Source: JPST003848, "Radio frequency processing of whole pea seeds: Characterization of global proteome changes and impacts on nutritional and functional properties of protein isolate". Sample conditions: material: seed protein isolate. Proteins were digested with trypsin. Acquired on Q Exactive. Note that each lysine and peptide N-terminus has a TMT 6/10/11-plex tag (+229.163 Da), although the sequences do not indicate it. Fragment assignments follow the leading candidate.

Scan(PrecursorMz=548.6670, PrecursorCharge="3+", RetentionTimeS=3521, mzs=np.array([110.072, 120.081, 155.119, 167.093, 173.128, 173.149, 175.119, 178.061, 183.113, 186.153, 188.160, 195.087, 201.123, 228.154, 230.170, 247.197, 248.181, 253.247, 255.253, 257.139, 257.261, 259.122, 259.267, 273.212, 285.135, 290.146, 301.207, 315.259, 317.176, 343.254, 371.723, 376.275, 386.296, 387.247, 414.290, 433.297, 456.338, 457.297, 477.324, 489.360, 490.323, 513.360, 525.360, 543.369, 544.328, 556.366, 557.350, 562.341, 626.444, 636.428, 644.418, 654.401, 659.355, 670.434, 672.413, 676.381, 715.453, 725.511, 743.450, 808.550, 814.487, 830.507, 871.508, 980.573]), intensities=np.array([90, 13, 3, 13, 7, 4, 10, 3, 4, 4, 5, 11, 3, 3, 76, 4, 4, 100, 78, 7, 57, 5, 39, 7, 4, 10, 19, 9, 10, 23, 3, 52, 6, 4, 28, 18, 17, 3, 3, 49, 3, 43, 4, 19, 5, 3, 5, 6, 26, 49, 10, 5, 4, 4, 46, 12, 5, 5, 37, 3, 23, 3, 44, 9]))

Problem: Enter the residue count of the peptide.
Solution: It has 11 residues.

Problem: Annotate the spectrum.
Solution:
376.28,y1 +K
489.36,y2 +L
636.43,y3 +F
387.25,y4^2+ +H
830.51,y5 +G
343.25,b1 +I
456.34,b2 +L
543.37,b3 +S
672.41,b4 +E
743.45,b5 +A
814.49,b6 +A
871.51,b7 +G
525.36,b3-H2O
654.40,b4-H2O
315.26,a1
644.42,a4
715.45,a5
167.09,internal-GH-CO
173.13,internal-LS-CO
183.11,internal-LS-H2O
195.09,internal-GH
201.12,internal-LS
257.14,internal-HF-CO
285.14,internal-HF
110.07,Imm-H
120.08,Imm-F
230.17,intact tag

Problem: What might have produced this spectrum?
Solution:
1. ILSEAAGHFLK (99%)

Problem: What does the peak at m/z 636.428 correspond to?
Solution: m/z 636.428 is y3: the last 3 residues (FLK), charge 1+.

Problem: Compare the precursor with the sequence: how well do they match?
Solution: Using the theoretical m/z of 548.6677, one obtains an error of -1.2 ppm.

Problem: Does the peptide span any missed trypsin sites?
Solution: There are none.

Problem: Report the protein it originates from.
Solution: Proteasome activator subunit 4 (KIW84_054632, A0A9D4WVV0, Pisum sativum), residues 1161 to 1171.